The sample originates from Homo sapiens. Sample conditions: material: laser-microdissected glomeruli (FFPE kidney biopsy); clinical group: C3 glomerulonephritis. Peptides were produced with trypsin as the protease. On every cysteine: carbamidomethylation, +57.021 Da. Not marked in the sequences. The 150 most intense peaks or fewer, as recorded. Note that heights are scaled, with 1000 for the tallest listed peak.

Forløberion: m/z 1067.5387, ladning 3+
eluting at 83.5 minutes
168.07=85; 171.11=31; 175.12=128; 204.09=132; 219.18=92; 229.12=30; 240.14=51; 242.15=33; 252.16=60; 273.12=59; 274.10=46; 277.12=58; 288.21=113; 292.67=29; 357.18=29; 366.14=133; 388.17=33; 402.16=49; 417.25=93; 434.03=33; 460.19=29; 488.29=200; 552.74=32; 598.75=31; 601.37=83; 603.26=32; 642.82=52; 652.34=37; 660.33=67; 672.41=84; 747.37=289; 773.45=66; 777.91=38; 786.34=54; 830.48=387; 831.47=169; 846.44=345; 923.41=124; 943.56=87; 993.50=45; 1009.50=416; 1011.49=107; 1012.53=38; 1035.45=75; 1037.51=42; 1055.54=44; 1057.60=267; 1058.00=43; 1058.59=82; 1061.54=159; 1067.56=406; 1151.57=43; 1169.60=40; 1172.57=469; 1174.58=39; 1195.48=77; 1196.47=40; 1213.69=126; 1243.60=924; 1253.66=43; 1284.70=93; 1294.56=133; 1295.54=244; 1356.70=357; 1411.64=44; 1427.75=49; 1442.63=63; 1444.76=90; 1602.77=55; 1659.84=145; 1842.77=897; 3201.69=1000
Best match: ASVPTIQDQASAMQLSQCAK(fo)NLGTALAELR
Estimated confidence: 0.90
Alternative assignments: none close
Calculated mass: 3199.5965 Da; Cleavages seen: 16 of 29; Source protein: Talin-1 (TLN1, Q9Y490); Taxon: Homo sapiens; Order not shown by the fragments: A1-A10, S11-A12, M13-L15, S16-Q17
Peak identities: 175.12 y1 | 288.21 y2 | 417.25 y3 | 488.29 y4 | 601.37 y5 | 672.41 y6 | 773.45 y7 | 830.48 y8 | 943.56 y9 | 1057.60 y10 | 1213.69 y11 | 1284.70 y12 | 1444.76 y13 | 1659.84 y15 | 1011.49 b10 | 1169.60 b12 | 1427.75 y13-NH3 | 777.91 y14-H2O++ | 1243.60 y23-H2O++ | 240.14 b3-H2O | 993.50 b10-H2O | 1151.57 b12-H2O | 1411.64 b14-NH3 | 1061.54 precursor-H2O+++ | 388.17 internal CAK(fo)